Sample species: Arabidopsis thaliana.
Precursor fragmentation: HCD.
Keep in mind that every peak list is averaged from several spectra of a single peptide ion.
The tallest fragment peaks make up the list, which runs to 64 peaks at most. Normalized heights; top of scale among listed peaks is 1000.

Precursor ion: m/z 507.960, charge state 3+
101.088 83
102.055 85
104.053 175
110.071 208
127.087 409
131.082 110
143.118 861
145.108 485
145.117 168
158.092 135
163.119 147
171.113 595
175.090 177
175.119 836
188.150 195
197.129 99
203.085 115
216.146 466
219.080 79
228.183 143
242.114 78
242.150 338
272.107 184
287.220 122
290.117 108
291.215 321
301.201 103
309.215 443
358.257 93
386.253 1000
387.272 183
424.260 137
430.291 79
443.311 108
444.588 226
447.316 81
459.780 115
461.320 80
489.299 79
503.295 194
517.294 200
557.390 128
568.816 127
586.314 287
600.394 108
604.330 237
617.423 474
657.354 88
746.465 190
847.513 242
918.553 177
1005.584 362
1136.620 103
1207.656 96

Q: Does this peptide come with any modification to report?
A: Yes, the following: an iTRAQ 4-plex tag on the N-terminus and an iTRAQ 4-plex tag on K11.

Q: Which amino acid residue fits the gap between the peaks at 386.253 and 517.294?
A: The interval measures 131.041 and matches methionine (M), residue mass 131.040.

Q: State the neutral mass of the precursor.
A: It is 1520.858 Da, since (m/z − 1.00728) × 3 gives that value.

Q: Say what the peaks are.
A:
| m/z | ion |
|---|---|
| 175.119 | y1 +R |
| 447.316 | y2 +K[iTRAQ4plex] |
| 617.423 | y4 +GL |
| 309.215 | y4(2+) |
| 746.465 | y5 +E |
| 847.513 | y6 +T |
| 424.260 | y6(2+) |
| 918.553 | y7 +A |
| 459.780 | y7(2+) |
| 1005.584 | y8 +S |
| 503.295 | y8(2+) |
| 1136.620 | y9 +M |
| 568.816 | y9(2+) |
| 1207.656 | y10 +A |
| 216.146 | b1 +[iTRAQ4plex]-A |
| 386.253 | b3 +VA |
| 517.294 | b4 +M |
| 604.330 | b5 +S |
| 158.092 | y1-NH3 |
| 430.291 | y2-NH3 |
| 600.394 | y4-NH3 |
| 586.314 | b5-H2O |
| 657.354 | b6-H2O |
| 188.150 | a1 |
| 287.220 | a2 |
| 358.257 | a3 |
| 489.299 | a4 |
| 143.118 | internal VA-CO |
| 171.113 | internal VA |
| 175.090 | internal AM-CO |
| 203.085 | internal AM |
| 219.080 | internal MS |
| 272.107 | internal AMS-H2O |
| 290.117 | internal AMS |
| 443.311 | internal GLK[iTRAQ4plex] |
| 102.055 | Imm-E |
| 104.053 | Imm-M |
| 145.108 | tag ion |

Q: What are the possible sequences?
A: {"[iTRAQ4plex]-AVAMSATEGLK[iTRAQ4plex]R": "99%"}

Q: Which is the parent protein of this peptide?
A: ATP synthase subunit beta, chloroplastic (atpB, P19366), residues 76 to 87.

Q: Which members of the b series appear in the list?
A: b1, b3, b4 and b5.